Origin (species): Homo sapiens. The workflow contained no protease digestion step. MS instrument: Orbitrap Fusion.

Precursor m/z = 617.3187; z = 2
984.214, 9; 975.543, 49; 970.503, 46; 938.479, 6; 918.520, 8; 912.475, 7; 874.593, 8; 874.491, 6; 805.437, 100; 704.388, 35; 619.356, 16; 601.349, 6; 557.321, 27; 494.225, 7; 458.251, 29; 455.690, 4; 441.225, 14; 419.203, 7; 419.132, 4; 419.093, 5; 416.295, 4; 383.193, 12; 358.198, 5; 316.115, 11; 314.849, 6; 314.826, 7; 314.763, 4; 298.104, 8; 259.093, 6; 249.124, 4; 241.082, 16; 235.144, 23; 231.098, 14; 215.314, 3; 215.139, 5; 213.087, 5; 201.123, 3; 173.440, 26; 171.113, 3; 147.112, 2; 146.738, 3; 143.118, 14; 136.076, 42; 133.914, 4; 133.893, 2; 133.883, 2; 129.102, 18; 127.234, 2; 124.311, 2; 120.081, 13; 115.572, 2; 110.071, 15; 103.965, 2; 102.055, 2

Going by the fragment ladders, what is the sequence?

From precursor m/z 617.3187 and charge 2+, the neutral mass comes to 1232.623 Da.

Take water plus a proton (19.018) as the start and read the y series from the C-terminus:
y? 458.251: +439.233 = an unresolved gap
y? 557.321: +99.070 = V
y? 704.388: +147.067 = F
y? 805.437: +101.049 = T
y? 918.520: +113.083 = L/I
y? 975.543: +57.023 = G
From the last y ion to the intact peptide (MH+): 258.09 = a mass that would fit E + E

b series from the N-terminal end, starting value H+ (1.007):
b2 259.093: +258.086 = a mass that would fit E + E
b3 316.115: +57.022 = G

The steps fix [258.086]GLTFV[439.233], where a mass stands for residues that they leave open. Leu and Ile weigh the same, so both are written L.

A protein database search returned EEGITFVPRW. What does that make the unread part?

EE accounts for the 258.086 gap (calc. 258.085).
PRW accounts for the 439.233 gap (calc. 439.233).
Its calculated mass is 1232.619 Da, and the precursor gives 1232.623.

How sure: 99%
Marked peaks:
102.055: a1
120.081: immonium F
143.118: GI-CO internal
171.113: GI internal
215.139: IT internal
231.098: a2
241.082: b2-H2O
249.124: TF internal
259.093: b2
298.104: b3-H2O
316.115: b3
441.225: y3-NH3
458.251: y3
557.321: y4
704.388: y5
805.437: y6
918.520: y7
975.543: y8